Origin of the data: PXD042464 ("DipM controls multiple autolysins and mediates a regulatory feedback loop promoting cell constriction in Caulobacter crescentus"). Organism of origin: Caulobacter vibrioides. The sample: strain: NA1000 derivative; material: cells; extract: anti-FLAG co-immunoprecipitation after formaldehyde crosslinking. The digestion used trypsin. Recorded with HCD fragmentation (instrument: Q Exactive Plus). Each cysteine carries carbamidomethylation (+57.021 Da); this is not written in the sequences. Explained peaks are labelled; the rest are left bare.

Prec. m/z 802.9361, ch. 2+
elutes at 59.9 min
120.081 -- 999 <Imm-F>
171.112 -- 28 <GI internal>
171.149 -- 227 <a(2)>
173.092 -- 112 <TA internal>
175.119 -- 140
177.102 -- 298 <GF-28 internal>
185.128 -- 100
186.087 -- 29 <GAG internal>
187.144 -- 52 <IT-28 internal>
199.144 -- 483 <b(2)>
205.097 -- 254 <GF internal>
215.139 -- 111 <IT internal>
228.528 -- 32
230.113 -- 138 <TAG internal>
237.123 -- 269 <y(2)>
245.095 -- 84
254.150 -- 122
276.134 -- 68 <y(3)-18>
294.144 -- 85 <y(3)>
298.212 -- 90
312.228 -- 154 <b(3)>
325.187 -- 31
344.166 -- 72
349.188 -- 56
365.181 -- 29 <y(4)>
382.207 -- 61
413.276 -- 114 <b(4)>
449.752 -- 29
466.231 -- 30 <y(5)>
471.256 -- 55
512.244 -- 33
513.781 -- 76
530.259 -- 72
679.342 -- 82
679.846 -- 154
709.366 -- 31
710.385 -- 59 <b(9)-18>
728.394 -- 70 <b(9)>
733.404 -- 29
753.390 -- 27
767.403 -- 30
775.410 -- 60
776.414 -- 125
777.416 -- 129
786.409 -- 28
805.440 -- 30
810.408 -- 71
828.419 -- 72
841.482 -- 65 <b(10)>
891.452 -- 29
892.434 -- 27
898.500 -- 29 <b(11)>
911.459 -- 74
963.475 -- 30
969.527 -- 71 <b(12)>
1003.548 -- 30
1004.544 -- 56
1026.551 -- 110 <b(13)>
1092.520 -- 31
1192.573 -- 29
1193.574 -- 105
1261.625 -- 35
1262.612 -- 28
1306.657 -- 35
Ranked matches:
  VVITGGGSGIGAGLTAGFA - 99%
Modified residues: none | Formula: C71H117N19O23 | Calculated mass: 1603.8570 Da | Intensity explained: 62% | Bond coverage: 12 of 18 | Protein: D-xylose 1-dehydrogenase (xylB, B8H1Z0) | Protein positions: 14-32 | Taxon: Caulobacter vibrioides | Order not fixed by the main ion series: G5-G9, F18-A19